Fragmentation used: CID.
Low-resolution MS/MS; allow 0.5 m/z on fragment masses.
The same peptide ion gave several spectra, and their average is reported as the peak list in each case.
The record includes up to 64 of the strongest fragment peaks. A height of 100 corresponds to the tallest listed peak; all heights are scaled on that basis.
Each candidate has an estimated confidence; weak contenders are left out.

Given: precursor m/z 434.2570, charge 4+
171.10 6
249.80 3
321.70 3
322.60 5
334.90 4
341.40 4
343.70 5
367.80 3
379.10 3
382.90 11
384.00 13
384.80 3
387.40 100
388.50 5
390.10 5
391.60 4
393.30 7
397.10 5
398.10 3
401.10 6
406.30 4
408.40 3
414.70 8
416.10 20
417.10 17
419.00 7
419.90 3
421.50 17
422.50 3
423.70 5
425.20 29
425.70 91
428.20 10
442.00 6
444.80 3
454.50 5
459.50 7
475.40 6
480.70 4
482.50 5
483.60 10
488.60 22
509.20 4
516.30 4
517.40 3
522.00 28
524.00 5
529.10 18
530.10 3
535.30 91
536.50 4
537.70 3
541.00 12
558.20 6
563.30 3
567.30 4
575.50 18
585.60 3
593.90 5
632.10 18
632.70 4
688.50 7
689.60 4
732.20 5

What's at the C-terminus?
Residue: lysine (K).

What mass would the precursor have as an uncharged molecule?
1732.999 Da = 4 × (m/z − 1.00728).

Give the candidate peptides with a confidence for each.
LGTSLLALHALNHVFK - 99%

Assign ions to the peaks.
171.10 → b2
384.00 → y10^3
393.30 → y3
414.70 → y7^2
483.60 → y8^2
488.60 → y13^3
522.00 → y14^3
541.00 → y15^3
575.50 → y10^2
632.10 → y11^2

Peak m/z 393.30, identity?
The signal at m/z 393.30 is annotated y3: the last 3 residues (VFK), charge 1+.

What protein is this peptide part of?
U3 small nucleolar RNA-associated protein 25 (utp25, O74974), residues 215 to 230.

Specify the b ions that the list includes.
b2.